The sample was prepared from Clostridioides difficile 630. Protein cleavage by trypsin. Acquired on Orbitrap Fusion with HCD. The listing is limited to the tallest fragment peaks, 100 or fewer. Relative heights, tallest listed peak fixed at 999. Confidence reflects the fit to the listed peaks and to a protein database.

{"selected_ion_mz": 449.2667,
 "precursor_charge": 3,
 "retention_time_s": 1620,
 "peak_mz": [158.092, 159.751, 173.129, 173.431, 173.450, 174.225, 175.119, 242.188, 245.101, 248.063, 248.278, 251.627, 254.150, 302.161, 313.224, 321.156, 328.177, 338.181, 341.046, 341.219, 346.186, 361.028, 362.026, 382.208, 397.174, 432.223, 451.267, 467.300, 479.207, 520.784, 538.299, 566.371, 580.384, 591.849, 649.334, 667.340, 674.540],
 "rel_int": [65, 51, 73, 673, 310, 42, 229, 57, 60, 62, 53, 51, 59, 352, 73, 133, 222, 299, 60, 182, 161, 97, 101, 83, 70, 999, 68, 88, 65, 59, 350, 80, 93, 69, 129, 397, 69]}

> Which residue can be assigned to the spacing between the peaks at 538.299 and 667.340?
The distance between the peaks is 129.041, which fits the residue mass of glutamate (E), 129.043.

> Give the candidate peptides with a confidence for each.
  LKAIPGVESIYR (confidence 99%)

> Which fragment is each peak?
y1-NH3 (158.092), y1 (175.119), b2 (242.188), int PGV (254.150), b3 (313.224), y2-NH3 (321.156), y2 (338.181), y3 (451.267), y4 (538.299), b6 (580.384), y5-H2O (649.334), y5 (667.340)

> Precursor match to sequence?
Compared with the calculated m/z (449.2661), the error amounts to +1.3 ppm.

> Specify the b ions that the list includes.
b2, b3 and b6.

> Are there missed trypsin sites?
missed=1; after K2.